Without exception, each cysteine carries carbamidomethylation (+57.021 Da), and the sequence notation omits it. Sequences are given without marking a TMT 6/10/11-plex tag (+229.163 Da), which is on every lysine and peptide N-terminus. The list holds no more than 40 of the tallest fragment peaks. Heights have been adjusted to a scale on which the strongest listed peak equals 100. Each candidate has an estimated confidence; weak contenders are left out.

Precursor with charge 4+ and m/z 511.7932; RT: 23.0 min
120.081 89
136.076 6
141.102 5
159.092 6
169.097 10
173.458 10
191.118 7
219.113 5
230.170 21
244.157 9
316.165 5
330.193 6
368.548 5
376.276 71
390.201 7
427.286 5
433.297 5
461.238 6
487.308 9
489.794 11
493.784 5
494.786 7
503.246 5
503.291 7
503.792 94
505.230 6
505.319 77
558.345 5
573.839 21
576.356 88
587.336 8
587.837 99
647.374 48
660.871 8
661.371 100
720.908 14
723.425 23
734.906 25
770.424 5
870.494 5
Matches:
#1 CATSKPAFFAEK - 0.99
Mods: only the fixed ones | Molecular formula: C85[13C]12H153N18[15N]3O24S | Calculated monoisotopic mass: 2043.1432 Da | Intensity explained: 82% | Order not fixed by the main ion series: T3-K5, P6-A7
Labelled peaks:
y1: 376.276
y2: 505.319
y3: 576.356
y4: 723.425
y5: 870.494
b1: 390.201
b2: 461.238
b5++: 503.792
b7++: 587.837
b8++: 661.371
b9++: 734.906
b10++: 770.424
y2-H2O: 487.308
y2-H2O++: 244.157
y3-H2O: 558.345
b5-H2O++: 494.786
int(PA-CO): 141.102
int(PA): 169.097
int(AF-CO): 191.118
int(AF): 219.113
int(PAF): 316.165
imm(F): 120.081
whole tag: 230.170

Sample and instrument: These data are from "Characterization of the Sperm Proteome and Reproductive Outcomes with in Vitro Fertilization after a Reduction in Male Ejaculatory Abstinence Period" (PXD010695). The sample under study is from Homo sapiens. Sample conditions: material: sperm from semen; clinical group: normal. Protein cleavage by trypsin. Note that the data were acquired on Orbitrap Fusion with HCD fragmentation.